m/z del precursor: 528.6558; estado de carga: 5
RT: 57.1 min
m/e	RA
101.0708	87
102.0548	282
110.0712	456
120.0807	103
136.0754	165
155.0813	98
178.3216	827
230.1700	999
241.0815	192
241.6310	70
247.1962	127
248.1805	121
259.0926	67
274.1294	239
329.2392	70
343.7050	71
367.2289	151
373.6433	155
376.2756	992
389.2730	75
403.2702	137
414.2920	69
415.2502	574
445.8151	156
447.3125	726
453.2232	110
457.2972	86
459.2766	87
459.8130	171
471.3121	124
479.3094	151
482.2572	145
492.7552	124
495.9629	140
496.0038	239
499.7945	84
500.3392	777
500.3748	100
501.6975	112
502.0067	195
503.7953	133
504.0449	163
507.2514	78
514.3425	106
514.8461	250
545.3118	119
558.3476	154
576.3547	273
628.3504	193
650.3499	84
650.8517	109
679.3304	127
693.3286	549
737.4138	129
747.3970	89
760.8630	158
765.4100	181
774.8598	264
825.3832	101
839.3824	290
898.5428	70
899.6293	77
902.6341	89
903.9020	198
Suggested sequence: [+229.1629]-HDC[+45.9877]DLLREQYEEEQEAK[+229.1629]
Confidence in the match: near certain
Competing matches: nothing close
Modifications: a TMT 6/10/11-plex tag on the N-terminus, methylthio (MMTS) blocking on C3 and a TMT 6/10/11-plex tag on K17; Chemical formula: C105[13C]8H177N27[15N]2O39S2; Error: +0.7 ppm; Cleavages seen: 10 of 16; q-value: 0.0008
Assigned peaks: 101.0708 -> Q immonium; 102.0548 -> E immonium; 110.0712 -> H immonium; 136.0754 -> Y immonium; 230.1700 -> intact tag; 241.6310 -> b2^2+; 343.7050 -> y4-H2O^2+; 367.2289 -> b1; 373.6433 -> b4^2+; 376.2756 -> y1; 447.3125 -> y2; 482.2572 -> b2; 558.3476 -> y3-H2O; 576.3547 -> y3; 693.3286 -> b9^2+; 774.8598 -> b10^2+; 839.3824 -> b11^2+; 903.9020 -> b12^2+

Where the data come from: Taxon: Mus musculus. Conditions of this sample: strain: C57BL/6J; material: quadriceps muscle; extract: TiO2 phosphopeptide enrichment (acetyl-lysine flow-through); sex: female; mixed groups: young, aged, aged + Corylin, pooled reference. The sample was digested using trypsin. Instrument used: Orbitrap Fusion Lumos.